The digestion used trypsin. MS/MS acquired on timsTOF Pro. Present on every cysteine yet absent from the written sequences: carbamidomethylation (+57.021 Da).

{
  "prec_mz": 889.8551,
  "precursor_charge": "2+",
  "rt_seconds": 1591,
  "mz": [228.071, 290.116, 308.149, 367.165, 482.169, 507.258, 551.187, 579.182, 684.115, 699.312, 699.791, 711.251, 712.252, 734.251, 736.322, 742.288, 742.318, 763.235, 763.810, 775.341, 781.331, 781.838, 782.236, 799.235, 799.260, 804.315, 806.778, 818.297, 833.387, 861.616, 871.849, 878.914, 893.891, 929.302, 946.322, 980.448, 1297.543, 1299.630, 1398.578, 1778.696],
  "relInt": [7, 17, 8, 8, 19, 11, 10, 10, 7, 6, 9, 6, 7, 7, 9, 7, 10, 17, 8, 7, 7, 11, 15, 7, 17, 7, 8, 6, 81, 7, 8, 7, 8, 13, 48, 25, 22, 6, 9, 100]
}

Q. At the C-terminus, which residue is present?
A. The residue is lysine (K).

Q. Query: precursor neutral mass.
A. Neutral mass: 1777.696 Da; formula: (m/z − 1.00728) × 2.

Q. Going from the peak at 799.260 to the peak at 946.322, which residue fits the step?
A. A difference of 147.062 is observed; it matches phenylalanine (F), residue mass 147.068.

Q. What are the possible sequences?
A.
#1 GCYTSDN(+0.98)FPNDSLCK | fairly high, 90%

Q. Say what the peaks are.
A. 290.116 = y2-NH3+ | 482.169 = b4+ | 507.258 = y4+ | 551.187 = b5-H2O+ | 699.791 = y12++ | 736.322 = y6+ | 781.331 = y13++ | 781.838 = y13++ isotope | 782.236 = b7-NH3+ | 799.260 = b7+ | 833.387 = y7+ | 929.302 = b8-NH3+ | 946.322 = b8+ | 980.448 = y8+ | 1297.543 = y11+ | 1398.578 = y12+ | 1778.696 = precursor+

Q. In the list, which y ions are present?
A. y4, y6, y7, y8, y11, y12 and y13.

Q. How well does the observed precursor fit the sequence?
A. Taking 889.8535 as the calculated m/z, the error equals +1.9 ppm.